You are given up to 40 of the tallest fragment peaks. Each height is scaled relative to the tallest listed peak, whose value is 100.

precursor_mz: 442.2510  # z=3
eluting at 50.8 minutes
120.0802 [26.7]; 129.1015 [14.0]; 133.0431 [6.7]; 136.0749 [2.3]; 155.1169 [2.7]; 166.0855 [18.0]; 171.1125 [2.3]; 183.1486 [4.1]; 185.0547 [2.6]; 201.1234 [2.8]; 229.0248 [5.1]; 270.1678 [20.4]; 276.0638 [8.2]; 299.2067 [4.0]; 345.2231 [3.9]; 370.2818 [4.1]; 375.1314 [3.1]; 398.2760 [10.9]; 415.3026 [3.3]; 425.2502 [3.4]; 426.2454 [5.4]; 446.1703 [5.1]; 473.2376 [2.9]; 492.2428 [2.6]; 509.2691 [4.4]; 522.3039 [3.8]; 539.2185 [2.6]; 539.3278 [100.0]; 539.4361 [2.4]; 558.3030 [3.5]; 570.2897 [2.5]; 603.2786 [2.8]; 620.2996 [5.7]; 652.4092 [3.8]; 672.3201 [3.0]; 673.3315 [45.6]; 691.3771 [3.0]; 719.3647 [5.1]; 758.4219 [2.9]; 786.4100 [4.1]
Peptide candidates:
* KVAVC(cam)DIPPRGL (99%)
Modifications: carbamidomethylation on C5 | Chemical formula: C58H101N17O16S | Precursor mass error: -1.6 ppm | Explained intensity: 65% | Bonds covered: 6 of 11 | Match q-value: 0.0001 | Precursor neutral mass: 1323.731 Da
Peak annotations:
539.3278,y5
673.3315,b6
270.1678,y5^2+
398.2760,b4
276.0638,int(C(cam)D)
133.0431,imm(C(cam))
446.1703,int(AVC(cam)D)
786.4100,b7
370.2818,a4
299.2067,b3
345.2231,y3
522.3039,y5-NH3
652.4092,y6
558.3030,b5
425.2502,y4-NH3
375.1314,int(VC(cam)D)
758.4219,a7
171.1125,y2-H2O

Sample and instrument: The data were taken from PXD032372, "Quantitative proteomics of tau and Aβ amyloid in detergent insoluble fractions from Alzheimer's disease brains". Sampled organism(s): Homo sapiens. Recorded for this sample: material: frontal cortex; clinical group: Alzheimer's disease. Proteolysis: Lys-N. Acquisition details: instrument Orbitrap Eclipse, fragmentation HCD.